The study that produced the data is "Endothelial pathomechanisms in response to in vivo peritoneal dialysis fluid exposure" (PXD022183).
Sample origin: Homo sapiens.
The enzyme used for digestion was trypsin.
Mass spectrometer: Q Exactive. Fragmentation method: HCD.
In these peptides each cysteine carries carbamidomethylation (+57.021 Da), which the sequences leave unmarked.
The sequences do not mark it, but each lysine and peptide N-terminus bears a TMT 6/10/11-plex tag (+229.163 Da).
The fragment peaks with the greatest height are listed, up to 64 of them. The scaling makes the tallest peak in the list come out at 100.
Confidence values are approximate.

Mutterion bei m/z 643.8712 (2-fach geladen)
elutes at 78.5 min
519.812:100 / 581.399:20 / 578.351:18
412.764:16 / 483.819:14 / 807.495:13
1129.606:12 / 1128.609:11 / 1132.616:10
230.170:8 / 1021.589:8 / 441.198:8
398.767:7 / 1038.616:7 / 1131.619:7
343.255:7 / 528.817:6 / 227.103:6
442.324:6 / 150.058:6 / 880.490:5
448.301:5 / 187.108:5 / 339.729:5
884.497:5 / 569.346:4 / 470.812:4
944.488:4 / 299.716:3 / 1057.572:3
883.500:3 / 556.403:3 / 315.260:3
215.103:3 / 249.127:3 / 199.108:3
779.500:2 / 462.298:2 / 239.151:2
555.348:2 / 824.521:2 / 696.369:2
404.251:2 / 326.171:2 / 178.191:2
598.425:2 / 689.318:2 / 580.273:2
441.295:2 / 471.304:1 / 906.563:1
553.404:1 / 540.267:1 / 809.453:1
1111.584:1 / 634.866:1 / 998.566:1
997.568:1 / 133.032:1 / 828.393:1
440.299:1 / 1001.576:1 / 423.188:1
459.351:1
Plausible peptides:
  LVRPEVDVM [almost certain, 99%]
Elemental formula: C54[13C]4H100N13[15N]O16S
Calculated monoisotopic mass: 1285.7267 Da
Share of listed intensity explained: 63%
Cleavages seen: 7 of 8
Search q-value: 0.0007
Protein match: Albumin (ALB, P02768)
Taxon: Homo sapiens
Observed mass: 1285.728 Da
Peak assignments:
519.812:100 b_7(2+) / 581.399:20 b_3-NH3 / 578.351:18 none
412.764:16 b_5(2+) / 483.819:14 none / 807.495:13 b_5-NH3
1129.606:12 none / 1128.609:11 none / 1132.616:10 none
230.170:8 tag ion / 1021.589:8 b_7-NH3 / 441.198:8 PEVD internal
398.767:7 none / 1038.616:7 b_7 / 1131.619:7 none
343.255:7 b_1 / 528.817:6 none / 227.103:6 PE internal
442.324:6 b_2 / 150.058:6 y_1 / 880.490:5 none
448.301:5 none / 187.108:5 VD-CO internal / 339.729:5 b_4-NH3(2+)
884.497:5 none / 569.346:4 b_8(2+) / 470.812:4 none
944.488:4 y_8 / 299.716:3 none / 1057.572:3 none
883.500:3 none / 556.403:3 none / 315.260:3 a_1
215.103:3 VD internal / 249.127:3 y_2 / 199.108:3 PE-CO internal
779.500:2 none / 462.298:2 b_6(2+) / 239.151:2 none
555.348:2 none / 824.521:2 b_5 / 696.369:2 none
404.251:2 b_5-NH3(2+) / 326.171:2 PEV internal / 178.191:2 none
598.425:2 b_3 / 689.318:2 y_6 / 580.273:2 none
441.295:2 none / 471.304:1 none / 906.563:1 b_6-NH3
553.404:1 none / 540.267:1 PEVDV internal / 809.453:1 none
1111.584:1 none / 634.866:1 precursor-H2O(2+) / 998.566:1 none
997.568:1 none / 133.032:1 none / 828.393:1 y_7-NH3
440.299:1 none / 1001.576:1 none / 423.188:1 none
459.351:1 none